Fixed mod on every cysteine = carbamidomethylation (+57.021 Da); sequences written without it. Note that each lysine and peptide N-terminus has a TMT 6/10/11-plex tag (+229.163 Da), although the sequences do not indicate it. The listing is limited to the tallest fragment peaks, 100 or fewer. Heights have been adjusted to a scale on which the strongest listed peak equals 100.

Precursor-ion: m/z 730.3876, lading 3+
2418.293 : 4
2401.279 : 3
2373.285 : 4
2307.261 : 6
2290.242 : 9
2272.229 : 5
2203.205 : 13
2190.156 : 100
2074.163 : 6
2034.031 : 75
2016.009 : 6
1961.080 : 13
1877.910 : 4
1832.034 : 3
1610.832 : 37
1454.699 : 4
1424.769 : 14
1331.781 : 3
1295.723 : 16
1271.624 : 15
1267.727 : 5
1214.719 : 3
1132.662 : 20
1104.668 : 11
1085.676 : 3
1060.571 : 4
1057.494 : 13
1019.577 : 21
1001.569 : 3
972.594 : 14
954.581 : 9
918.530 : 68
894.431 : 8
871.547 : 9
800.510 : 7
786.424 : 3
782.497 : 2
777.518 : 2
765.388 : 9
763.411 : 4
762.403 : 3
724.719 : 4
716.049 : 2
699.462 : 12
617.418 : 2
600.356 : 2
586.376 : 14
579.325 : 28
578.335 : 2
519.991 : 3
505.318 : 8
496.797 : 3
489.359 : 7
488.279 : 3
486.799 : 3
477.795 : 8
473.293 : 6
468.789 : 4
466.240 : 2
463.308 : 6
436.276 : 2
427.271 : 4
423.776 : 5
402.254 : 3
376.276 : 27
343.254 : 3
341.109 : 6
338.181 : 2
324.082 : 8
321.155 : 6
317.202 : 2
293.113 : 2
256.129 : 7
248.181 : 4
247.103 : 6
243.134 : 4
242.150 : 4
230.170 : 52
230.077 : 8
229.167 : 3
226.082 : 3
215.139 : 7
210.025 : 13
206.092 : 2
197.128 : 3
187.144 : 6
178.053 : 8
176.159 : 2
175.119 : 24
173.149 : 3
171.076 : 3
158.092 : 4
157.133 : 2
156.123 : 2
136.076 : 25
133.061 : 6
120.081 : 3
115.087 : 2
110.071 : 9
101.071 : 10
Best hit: SKEDTIYEADLQYR - firm
Formula: C91[13C]8H155N21[15N]2O32 | Matched intensity: 41% | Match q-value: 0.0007 | Species: Homo sapiens | Observed mass: 2188.141 Da
Assignments: [(101.07, "imm. Q"), (136.08, "imm. Y"), (158.09, "y1-NH3"), (175.12, "y1"), (230.17, "tag ion"), (317.20, "b1"), (321.16, "y2-NH3"), (338.18, "y2"), (402.25, "b3 2+"), (466.24, "y3"), (579.33, "y4"), (765.39, "y6"), (894.43, "y7"), (918.53, "b4"), (1001.57, "b5-H2O"), (1019.58, "b5"), (1057.49, "y8"), (1104.67, "a6"), (1132.66, "b6"), (1267.73, "a7"), (1271.62, "y10"), (1295.72, "b7"), (1424.77, "b8"), (1610.83, "b10")]

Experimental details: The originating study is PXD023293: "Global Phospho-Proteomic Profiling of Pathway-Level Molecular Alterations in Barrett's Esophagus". Source organism: Homo sapiens. The peptides come from proteins digested with trypsin. Data were collected on Q Exactive HF-X. The peak lists were processed by MaxQuant, which moves fragments of known charge to their 1+ m/z.